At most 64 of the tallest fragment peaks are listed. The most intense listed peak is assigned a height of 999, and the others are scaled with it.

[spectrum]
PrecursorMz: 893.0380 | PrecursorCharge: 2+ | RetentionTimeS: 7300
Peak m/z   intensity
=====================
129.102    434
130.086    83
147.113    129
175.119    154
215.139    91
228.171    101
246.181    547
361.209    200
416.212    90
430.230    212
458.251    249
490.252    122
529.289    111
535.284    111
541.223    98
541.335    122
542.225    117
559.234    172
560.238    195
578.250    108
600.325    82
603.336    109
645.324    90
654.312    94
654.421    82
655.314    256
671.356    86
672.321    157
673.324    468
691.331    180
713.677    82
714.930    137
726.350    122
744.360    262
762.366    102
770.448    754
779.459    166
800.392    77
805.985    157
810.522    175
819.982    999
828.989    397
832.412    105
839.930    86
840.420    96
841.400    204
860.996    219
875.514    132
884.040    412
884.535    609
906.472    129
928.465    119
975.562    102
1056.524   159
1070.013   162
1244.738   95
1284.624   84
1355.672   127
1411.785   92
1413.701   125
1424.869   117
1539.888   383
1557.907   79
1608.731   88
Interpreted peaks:
y1 147.113
y2 246.181
y4 490.252
y5 603.336
y8 975.562
y10 1244.738
y12^2 714.930
y13 1557.907
y13^2 779.459
y14^2 828.989
b2 228.171
b5 541.335
b6 654.421
b7 810.522
b13 1539.888
b13^2 770.448
b14^2 819.982
y1-H2O 129.102
y1-NH3 130.086
parent-H2O^2 884.040
parent-H2O^2+i 884.535
Peptide call: KVEAIIRPFKLDEVK
Confidence: 0.65
Alternatives: KVEAIIRPFKLEDVK 0.30

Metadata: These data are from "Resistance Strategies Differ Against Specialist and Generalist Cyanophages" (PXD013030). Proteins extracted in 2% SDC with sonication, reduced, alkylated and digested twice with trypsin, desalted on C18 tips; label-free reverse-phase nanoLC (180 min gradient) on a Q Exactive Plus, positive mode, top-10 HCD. Digestion was done with trypsin. Acquired with HCD fragmentation.